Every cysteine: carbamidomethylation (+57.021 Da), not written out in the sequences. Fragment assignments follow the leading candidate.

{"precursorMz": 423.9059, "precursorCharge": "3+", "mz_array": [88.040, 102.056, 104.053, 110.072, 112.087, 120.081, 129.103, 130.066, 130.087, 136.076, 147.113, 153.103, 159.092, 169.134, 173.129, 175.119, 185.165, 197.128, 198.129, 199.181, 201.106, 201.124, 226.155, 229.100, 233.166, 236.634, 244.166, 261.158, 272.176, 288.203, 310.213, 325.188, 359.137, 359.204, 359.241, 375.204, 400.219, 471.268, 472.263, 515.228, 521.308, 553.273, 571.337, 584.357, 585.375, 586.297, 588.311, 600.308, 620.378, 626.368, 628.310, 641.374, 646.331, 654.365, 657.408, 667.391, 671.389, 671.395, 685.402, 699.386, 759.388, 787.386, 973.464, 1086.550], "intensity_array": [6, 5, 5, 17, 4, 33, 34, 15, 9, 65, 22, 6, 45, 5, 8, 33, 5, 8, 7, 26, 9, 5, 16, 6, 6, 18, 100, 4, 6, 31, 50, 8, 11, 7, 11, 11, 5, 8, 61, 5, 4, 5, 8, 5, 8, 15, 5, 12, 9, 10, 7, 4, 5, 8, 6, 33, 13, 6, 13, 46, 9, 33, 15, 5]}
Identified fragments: 147.113 y1; 244.166 y2; 375.204 y3; 472.263 y4; 236.634 y4++; 571.337 y5; 400.219 b4; 586.297 b5; 699.386 b6; 129.103 y1-H2O; 130.087 y1-NH3; 226.155 y2-H2O; 667.391 y6-NH3; 671.389 a6; 310.213 internal LVP; 359.137 internal GDW; 88.040 immonium D; 104.053 immonium M; 159.092 immonium W
Likeliest peptide: VKGDWLVPMPK
Conf.: 99%
Modified residues: none
Elemental formula: C60H96N14O14S
Calculated monoisotopic mass: 1268.6951 Da
Precursor error: +0.6 ppm
Measured neutral mass: 1268.696 Da
Order taken from the database: V1-D4

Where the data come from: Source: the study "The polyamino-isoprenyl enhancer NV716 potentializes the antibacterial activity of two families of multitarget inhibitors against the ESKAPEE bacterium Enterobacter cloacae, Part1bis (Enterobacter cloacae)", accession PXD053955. Source organism: Enterobacter cloacae. Cleaved with trypsin. MS used: Q Exactive Plus. Fragments with a clear isotope pattern were recalculated as singly charged ions.